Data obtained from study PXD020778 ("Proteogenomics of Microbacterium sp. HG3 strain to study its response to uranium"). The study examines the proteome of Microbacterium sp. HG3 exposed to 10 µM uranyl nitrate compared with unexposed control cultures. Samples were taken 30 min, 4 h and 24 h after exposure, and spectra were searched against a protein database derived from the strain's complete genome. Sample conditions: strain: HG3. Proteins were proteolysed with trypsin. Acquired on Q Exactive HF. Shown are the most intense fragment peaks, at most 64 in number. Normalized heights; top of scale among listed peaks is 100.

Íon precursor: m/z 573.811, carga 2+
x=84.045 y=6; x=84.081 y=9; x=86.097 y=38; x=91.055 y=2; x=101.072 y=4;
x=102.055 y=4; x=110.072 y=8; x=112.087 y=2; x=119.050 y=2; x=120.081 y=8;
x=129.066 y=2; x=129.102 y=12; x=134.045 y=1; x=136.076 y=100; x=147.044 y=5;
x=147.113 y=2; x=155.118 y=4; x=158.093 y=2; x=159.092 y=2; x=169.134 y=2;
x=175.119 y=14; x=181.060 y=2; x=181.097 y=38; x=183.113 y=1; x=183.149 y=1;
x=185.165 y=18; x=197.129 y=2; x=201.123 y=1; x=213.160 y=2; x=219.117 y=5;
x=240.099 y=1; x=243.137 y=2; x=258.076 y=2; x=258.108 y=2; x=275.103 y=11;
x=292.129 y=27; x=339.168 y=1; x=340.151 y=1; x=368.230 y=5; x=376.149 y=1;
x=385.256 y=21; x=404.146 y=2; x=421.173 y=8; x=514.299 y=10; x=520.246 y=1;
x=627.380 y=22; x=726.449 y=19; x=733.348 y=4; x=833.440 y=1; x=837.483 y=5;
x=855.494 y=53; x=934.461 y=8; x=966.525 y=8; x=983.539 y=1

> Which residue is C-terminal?
That is arginine (R).

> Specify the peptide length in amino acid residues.
Length: 9 residues.

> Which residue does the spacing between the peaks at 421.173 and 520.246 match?
The gap comes to 99.073. The residue that fits is valine (V), residue mass 99.068.

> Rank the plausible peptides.
YQEVIEPLR
Confidence: confident, 99%

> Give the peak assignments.
imm(E-H2O) at 84.045, imm(L/I) at 86.097, imm(Q) at 101.072, imm(E) at 102.055, imm(R-NH3) at 112.087, imm(Y) at 136.076, y1-NH3 at 158.093, y1 at 175.119, int VI-CO at 185.165, int VI at 213.160, int QE-H2O at 240.099, int QE at 258.108, b2-NH3 at 275.103, b2 at 292.129, y3-NH3 at 368.230, y3 at 385.256, b3-NH3 at 404.146, b3 at 421.173, y4 at 514.299, b4 at 520.246, y5 at 627.380, y6 at 726.449, y7-H2O at 837.483, y7 at 855.494, y8-NH3 at 966.525

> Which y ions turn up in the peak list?
y1, y3, y4, y5, y6 and y7.